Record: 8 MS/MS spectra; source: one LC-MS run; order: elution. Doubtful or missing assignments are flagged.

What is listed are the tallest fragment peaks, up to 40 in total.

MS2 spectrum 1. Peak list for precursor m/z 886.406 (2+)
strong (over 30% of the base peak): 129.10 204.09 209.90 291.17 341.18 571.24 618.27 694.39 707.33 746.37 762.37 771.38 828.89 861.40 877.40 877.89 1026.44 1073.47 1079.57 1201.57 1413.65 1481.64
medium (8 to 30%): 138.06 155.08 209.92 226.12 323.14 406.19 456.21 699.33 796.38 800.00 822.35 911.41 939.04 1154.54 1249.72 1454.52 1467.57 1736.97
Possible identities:
1. DDKPDKPDDKPDDSGK | confident, 99%
Protein match: Uncharacterized protein C5orf46 (C5orf46, Q6UWT4); Neutral mass: 1770.797 Da; Order not fixed by the main ion series: P11-D12, S14-K16
Interpreted peaks:
- 129.10: y1-H2O
- 1073.47: y10
- 1413.65: y13
- 771.38: y14^2
- 877.89: parent-NH3^2
- 618.27: y6
- 746.37: y7
- 877.40: parent-H2O^2
- 291.17: y3
- 341.18: internal-DKP
- 707.33: y13^2
- 1026.44: b9
- 571.24: b5
- 1201.57: y11
- 762.37: y14-H2O^2
- 828.89: y15^2
- 1481.64: b13
- 861.40: y8
- 1154.54: b10
- 699.33: b6
- 911.41: b8
- 796.38: b7
- 406.19: y4
- 456.21: b4

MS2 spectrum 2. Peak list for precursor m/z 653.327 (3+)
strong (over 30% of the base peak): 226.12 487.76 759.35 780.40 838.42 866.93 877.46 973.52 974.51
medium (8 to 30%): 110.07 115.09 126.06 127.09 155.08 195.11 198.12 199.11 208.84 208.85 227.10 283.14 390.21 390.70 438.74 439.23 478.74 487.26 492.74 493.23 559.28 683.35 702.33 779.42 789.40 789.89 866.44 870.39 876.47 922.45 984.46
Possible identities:
1. PQGPPQQGGHPPPPQGRPQ(+0.98) | possible, 45%
2. PQGPPQQGGHPPPPQ(+0.98)GRPQ | possible, 40%
Same sequence; the site is what is uncertain.
Protein match: Salivary acidic proline-rich phosphoprotein 1/2 (PRH1, P02810); Neutral mass: 1956.959 Da
Interpreted peaks (top candidate):
- 974.51: y9
- 866.93: y17^2
- 487.76: y9^2
- 877.46: y8
- 226.12: b2
- 780.40: y7
- 838.42: y16^2
- 390.70: y7^2
- 984.46: b10
- 439.23: y8^2
- 789.89: y15^2
- 110.07: imm H
- 127.09: internal-GP-CO
- 198.12: a2
- 283.14: b3
- 155.08: internal-GP
- 227.10: y2-H2O
- 922.45: y18-NH3^2
- 559.28: y16^3
- 492.74: b10^2
- 683.35: y6
- 195.11: internal-PP

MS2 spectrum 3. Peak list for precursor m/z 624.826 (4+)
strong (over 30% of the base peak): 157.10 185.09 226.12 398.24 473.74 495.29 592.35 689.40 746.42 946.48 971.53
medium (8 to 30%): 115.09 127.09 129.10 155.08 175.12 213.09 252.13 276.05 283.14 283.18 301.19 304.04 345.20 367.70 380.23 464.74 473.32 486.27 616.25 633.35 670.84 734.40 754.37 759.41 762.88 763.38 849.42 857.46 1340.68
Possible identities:
1. SPPGKPQGPPPQGGNQPQGPPPPPGK at M+1 | probable, 90%
Neutral mass: 2495.275 Da (M+1 peak); Order not fixed by the main ion series: S1-P2, P3-Q16, P17-Q18, P24-K26
Interpreted peaks:
- 157.10: a2
- 971.53: y10
- 746.42: y8
- 592.35: y6
- 495.29: y5
- 226.12: internal-PQ
- 398.24: y4
- 185.09: b2
- 689.40: y7
- 127.09: internal-PG-CO
- 380.23: y4-H2O
- 486.27: y10^2
- 155.08: internal-PG
- 129.10: y1-H2O
- 301.19: y3
- 345.20: y7^2
- 283.18: y3-H2O
- 763.38: b16^2 13C
- 283.14: internal-PQG
- 762.88: b16^2
- 252.13: internal-PPG
- 754.37: b16-NH3^2
- 857.46: y9-NH3

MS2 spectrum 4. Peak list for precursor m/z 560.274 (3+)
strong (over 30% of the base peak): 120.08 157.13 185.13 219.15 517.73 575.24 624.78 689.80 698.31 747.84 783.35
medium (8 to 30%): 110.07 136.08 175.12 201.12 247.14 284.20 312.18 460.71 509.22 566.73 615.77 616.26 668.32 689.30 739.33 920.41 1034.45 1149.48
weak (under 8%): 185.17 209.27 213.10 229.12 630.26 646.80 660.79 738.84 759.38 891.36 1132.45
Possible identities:
1. ALVFVDNHDNQRGHG | confident, 99%
Neutral mass: 1677.800 Da; Order not fixed by the main ion series: A1-L2, N10-G13, H14-G15
Interpreted peaks:
- 157.13: a2
- 698.31: y12^2
- 185.13: b2
- 624.78: y11^2
- 747.84: y13^2
- 575.24: y10^2
- 219.15: internal-VF-CO
- 517.73: y9^2
- 783.35: y7
- 689.80: y12-NH3^2
- 120.08: imm F
- 668.32: y6
- 247.14: internal-VF
- 460.71: y8^2
- 1149.48: y10
- 920.41: y8
- 739.33: y13-NH3^2
- 566.73: y10-NH3^2
- 616.26: y11-NH3^2
- 110.07: imm H
- 689.30: y12-H2O^2
- 509.22: y9-NH3^2
- 284.20: b3
- 1034.45: y9
- 615.77: y11-H2O^2
- 738.84: y13-H2O^2
- 213.10: y2
- 1132.45: y10-NH3

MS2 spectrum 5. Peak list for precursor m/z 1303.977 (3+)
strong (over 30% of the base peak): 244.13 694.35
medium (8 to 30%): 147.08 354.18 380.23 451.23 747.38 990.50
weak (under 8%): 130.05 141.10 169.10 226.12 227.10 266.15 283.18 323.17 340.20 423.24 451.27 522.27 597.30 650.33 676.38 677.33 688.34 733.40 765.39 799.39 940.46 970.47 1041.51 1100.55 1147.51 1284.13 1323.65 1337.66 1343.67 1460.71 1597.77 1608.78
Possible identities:
1. APPGKPQGPPQQEGNNPQGPPPPAGGNPQQPQAPPAGQPQ | probable, 90%
Neutral mass: 3908.909 Da; Order not fixed by the main ion series: A1-P2, P6-Q7, P9-N16, P17-G19, P20-N27, P28-Q30, P31-Q32, P35-Q38
Interpreted peaks:
- 694.35: y7
- 244.13: y2
- 451.23: internal-PPQQ
- 990.50: y10
- 147.08: y1
- 354.18: y3-H2O
- 380.23: internal-PPGK
- 765.39: y8
- 1460.71: b30^2
- 677.33: y7-NH3
- 1284.13: b27^2
- 1597.77: b16
- 597.30: y6
- 226.12: y2-H2O
- 650.33: internal-PQQPQA
- 799.39: b16^2
- 1608.78: b33^2
- 451.27: b5
- 1343.67: y13
- 940.46: b19^2
- 169.10: b2
- 266.15: b3
- 323.17: b4
- 227.10: y2-NH3
- 283.18: internal-PGK
- 130.05: y1-NH3
- 733.40: b8
- 1323.65: b28-H2O^2
- 676.38: b7
- 141.10: a2

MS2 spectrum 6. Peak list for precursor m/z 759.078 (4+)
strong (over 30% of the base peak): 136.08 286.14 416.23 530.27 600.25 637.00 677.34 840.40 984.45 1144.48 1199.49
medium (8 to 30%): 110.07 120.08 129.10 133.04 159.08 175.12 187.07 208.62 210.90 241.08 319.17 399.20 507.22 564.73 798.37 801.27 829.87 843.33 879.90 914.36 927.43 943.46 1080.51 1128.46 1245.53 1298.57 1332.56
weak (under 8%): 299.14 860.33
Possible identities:
1. DAVINHM(+15.99)C(+57.02)GNAVSAGTSSTC(+57.02)GSYFNPGSR | confident, 99%
Neutral mass: 3032.283 Da; Order not fixed by the main ion series: D1-A2, I4-N10, S13-S17, G27-S28
Interpreted peaks:
- 677.34: y6
- 600.25: b11^2
- 416.23: y4
- 984.45: y9
- 530.27: y5
- 840.40: y7
- 1144.48: y10
- 136.08: imm Y
- 1199.49: b11
- 286.14: b3
- 1298.57: b12
- 564.73: b10^2
- 927.43: y8
- 187.07: b2
- 120.08: imm F
- 159.08: a2
- 1128.46: b10
- 1332.56: y12
- 1245.53: y11
- 175.12: y1
- 399.20: y4-NH3
- 208.62: y4^2
- 110.07: imm H
- 133.04: imm C(cam)
- 319.17: y3

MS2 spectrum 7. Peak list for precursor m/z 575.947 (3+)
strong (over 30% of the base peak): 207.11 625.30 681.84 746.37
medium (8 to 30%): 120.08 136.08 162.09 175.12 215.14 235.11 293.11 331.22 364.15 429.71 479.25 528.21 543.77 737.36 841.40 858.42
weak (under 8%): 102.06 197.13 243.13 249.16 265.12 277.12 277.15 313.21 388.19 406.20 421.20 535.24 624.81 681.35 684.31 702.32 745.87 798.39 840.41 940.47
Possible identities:
1. SFEIYEVPWEN(+0.98)RR | confident, 99%
Protein match: Cystatin-SN (CST1, P01037); Neutral mass: 1724.819 Da; Order not fixed by the main ion series: S1-F2, P8-N11
Interpreted peaks:
- 207.11: a2
- 746.37: y11^2
- 625.30: y9^2
- 681.84: y10^2
- 235.11: b2
- 429.71: y6^2
- 120.08: imm F
- 479.25: y7^2
- 331.22: y2
- 293.11: internal-YE
- 841.40: y6-NH3
- 737.36: y11-H2O^2
- 364.15: b3
- 528.21: internal-PWEN(+0.98)
- 136.08: imm Y
- 175.12: y1
- 858.42: y6
- 543.77: y8^2
- 215.14: internal-EI-CO
- 840.41: y6-H2O
- 406.20: internal-EIY
- 277.15: internal-IY
- 277.12: internal-FE
- 265.12: internal-YE-CO
- 313.21: y2-H2O
- 249.16: internal-IY-CO
- 684.31: internal-PWEN(+0.98)R
- 197.13: internal-VP
- 940.47: y7-NH3
- 243.13: internal-EI
- 102.06: imm E
- 421.20: y6-NH3^2
- 388.19: internal-EIY-H2O

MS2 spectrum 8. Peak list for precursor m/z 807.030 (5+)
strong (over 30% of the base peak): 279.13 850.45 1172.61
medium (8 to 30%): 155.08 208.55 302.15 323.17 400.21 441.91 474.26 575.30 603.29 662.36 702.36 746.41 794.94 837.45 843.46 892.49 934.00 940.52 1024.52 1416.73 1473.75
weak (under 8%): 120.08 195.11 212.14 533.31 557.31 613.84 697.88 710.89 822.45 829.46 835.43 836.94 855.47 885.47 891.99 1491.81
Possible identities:
1. GPYPPGPLAPPQPFGPGFVPPPPPPPYGPGRIPPPPPAPY | probable, 90%
Protein match: Submaxillary gland androgen-regulated protein 3B (SMR3B, P02814); Neutral mass: 4030.114 Da; Order not fixed by the main ion series: G1-P2, Y3-A9, P10-Q12, P13-F14, P16-P22, P25-I32, P33-A38, P39-Y40
Interpreted peaks:
- 279.13: y2
- 850.45: b9
- 1172.61: b12
- 323.17: internal-PPQ
- 302.15: internal-PFG
- 1473.75: b15
- 934.00: y18^2
- 155.08: b2
- 603.29: internal-PFGPGF
- 837.45: y16^2 13C
- 1416.73: b14
- 120.08: imm F
- 885.47: y17^2
- 533.31: internal-PPGPLA
- 822.45: a9
- 836.94: y16^2
- 835.43: y8
- 195.11: internal-PP
- 557.31: internal-PPPPPA

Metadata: The analysed material came from Homo sapiens. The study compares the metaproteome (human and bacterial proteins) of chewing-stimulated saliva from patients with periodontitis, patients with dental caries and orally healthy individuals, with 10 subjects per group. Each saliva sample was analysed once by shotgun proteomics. The sample: material: stimulated saliva; extract: LysC and trypsin digest; method: nano-LC C18 reversed phase, Q Exactive HF, top12 DDA HCD. Fragmentation used: HCD.